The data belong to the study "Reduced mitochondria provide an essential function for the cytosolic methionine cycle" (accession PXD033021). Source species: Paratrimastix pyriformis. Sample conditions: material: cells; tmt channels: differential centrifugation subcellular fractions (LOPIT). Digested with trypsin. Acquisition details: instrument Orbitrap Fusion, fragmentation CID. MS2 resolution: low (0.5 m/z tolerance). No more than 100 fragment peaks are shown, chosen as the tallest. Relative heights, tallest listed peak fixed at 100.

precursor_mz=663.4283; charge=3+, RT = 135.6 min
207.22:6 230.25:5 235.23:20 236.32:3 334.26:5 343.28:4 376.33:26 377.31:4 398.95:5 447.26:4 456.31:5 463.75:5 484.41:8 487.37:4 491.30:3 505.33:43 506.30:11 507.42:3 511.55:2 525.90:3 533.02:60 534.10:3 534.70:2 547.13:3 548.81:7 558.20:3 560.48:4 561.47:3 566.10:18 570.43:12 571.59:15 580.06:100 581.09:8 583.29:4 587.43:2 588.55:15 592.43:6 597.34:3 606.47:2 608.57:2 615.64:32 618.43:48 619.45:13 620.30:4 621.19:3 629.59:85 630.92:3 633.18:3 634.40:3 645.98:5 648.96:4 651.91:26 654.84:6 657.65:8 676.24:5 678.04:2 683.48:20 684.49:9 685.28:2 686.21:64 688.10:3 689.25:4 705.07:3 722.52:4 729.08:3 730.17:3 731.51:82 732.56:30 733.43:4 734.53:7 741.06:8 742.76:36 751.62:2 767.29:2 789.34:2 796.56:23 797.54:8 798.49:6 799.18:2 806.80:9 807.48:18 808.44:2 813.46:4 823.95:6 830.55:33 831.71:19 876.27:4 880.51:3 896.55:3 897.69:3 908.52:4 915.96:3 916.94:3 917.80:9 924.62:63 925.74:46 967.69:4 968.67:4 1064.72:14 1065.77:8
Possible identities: {"[+229.1629]-LINLLQPHVLLEK[+229.1629]": 0.99}
Backbone bonds with an ion: 12 of 12; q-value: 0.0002; Protein: RNA ligase (PAPYR_6741, A0ABQ8UEM1); Protein positions: 109-121; Protein's organism: Paratrimastix pyriformis; Neutral mass: 1987.263 Da; Stretches of unproven order: none
Fragment annotation: 580.06 [b8^2+] | 629.59 [b9^2+] | 731.51 [y4] | 686.21 [b10^2+] | 924.62 [b6] | 533.02 [y7^2+] | 618.43 [y3] | 925.74 [b6 iso1] | 505.33 [y2] | 742.76 [b11^2+] | 830.55 [y5] | 732.56 [y4 iso1] | 376.33 [y1] | 796.56 [b5] | 683.48 [b4] | 831.71 [y5 iso1] | 807.48 [b12^2+] | 1064.72 [y7] | 619.45 [y3 iso1] | 570.43 [b3] | 506.30 [y2 iso1] | 684.49 [b4 iso1] | 1065.77 [y7 iso1] | 797.54 [b5 iso1] | 484.41 [y6^2+] | 456.31 [b2] | 377.31 [y1 iso1] | 487.37 [y2-18] | 967.69 [y6] | 343.28 [b1]